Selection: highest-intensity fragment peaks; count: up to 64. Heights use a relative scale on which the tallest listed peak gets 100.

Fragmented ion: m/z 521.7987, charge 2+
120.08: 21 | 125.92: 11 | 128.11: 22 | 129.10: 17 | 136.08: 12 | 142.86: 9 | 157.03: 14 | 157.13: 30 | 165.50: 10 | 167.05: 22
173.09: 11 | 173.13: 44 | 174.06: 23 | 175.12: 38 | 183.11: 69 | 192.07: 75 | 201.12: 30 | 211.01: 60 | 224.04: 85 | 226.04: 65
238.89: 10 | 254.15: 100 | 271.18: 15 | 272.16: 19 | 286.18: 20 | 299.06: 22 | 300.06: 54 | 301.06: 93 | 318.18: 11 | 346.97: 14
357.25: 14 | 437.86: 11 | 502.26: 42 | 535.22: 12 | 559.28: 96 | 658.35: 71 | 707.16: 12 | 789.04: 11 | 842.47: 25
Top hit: VTAIVGPSGGGK, probability 99%
Mass error: +0.9 ppm; Matched intensity: 41%; Bonds covered: 6 of 11; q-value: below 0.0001; Observed mass: 1041.583 Da; Order not shown by the fragments: V1-T2, P7-S8, G9-K12
Peak labels: 129.10 [y1-H2O], 173.13 [a2], 183.11 [b2-H2O], 201.12 [b2], 254.15 [b3-H2O], 272.16 [b3], 286.18 [internal TAI], 318.18 [y4], 502.26 [y6], 559.28 [y7], 658.35 [y8], 842.47 [y10]

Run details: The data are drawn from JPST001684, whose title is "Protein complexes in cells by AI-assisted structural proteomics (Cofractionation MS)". Sampled organism(s): Bacillus subtilis subsp. subtilis str. 168. Experimental condition: strain: 168. Protein cleavage by trypsin. The instrument in this experiment was Q Exactive.